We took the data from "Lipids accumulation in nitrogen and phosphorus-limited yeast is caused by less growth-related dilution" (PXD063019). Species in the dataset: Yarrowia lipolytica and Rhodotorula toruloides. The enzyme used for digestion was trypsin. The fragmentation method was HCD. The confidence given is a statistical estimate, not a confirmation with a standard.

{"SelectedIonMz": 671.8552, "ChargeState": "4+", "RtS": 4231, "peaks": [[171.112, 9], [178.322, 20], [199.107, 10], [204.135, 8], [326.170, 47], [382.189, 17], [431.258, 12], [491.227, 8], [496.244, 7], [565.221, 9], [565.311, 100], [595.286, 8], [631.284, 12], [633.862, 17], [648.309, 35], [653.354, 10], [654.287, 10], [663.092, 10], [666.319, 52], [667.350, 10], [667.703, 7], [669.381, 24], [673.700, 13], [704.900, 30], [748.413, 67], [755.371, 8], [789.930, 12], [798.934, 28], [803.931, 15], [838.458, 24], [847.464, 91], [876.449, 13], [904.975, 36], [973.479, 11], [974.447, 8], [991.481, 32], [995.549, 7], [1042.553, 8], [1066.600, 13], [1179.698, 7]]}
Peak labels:
mz,ion
204.14,y2 +GK
431.26,y4 +NI
995.55,y9
1066.60,y10 +A
1179.70,y11 +L
633.86,y12^2 +S
669.38,y13^2 +A
704.90,y14^2 +A
748.41,y15^2 +S
798.93,y16^2 +T
847.46,y17^2 +P
565.31,y17^3
904.98,y18^2 +D
673.70,y20^3 +PL
595.29,b5
666.32,b6 +A
382.19,b7^2 +P
876.45,b8 +L
991.48,b9 +D
496.24,b9^2
789.93,y16-18^2
838.46,y17-18^2
491.23,b4-17
648.31,b6-18
973.48,b9-18
974.45,b9-17
667.35,p-18^4
171.11,int IG
199.11,int PT
326.17,int PLD
Shortlist:
#1 QHELSAPLDPTSAASLAQSHIVNIGK - very high
Modifications: none
Mass error: -0.5 ppm
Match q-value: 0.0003
Neutral mass: 2683.392 Da
Residues the ladder does not order: Q1-S5, Q18-V22, N23-I24, G25-K26